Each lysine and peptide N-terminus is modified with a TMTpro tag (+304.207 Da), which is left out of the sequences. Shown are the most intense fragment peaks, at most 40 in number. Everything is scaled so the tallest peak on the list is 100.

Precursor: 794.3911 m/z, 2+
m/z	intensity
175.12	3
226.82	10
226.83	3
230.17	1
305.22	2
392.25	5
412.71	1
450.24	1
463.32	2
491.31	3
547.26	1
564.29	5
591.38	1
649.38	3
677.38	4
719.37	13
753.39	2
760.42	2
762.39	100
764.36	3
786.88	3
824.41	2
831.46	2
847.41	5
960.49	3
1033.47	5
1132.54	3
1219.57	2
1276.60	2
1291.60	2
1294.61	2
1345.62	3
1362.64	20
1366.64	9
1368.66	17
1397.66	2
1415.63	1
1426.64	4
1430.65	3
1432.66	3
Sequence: SVGEM(+15.99)AENQFR, 0.90
Mods: oxidation on M5
Chemical formula: C60[13C]7H107N17[15N]2O23S
Neutral mass: 1586.768 Da
Fragment ions:
- 175.12: y1
- 305.22: tag ion
- 392.25: b1
- 450.24: y3
- 463.32: a2
- 491.31: b2
- 547.26: y4-NH3
- 564.29: y4
- 649.38: a4
- 677.38: b4
- 760.42: b5-CH4SO
- 762.39: prec-CH4SO^2
- 764.36: y6
- 824.41: b5
- 831.46: b6-CH4SO
- 847.41: y7-CH4SO
- 960.49: b7-CH4SO
- 1033.47: y9-CH4SO
- 1132.54: y10-CH4SO

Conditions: For digestion, trypsin was used. The spectra were recorded on Orbitrap Fusion Lumos.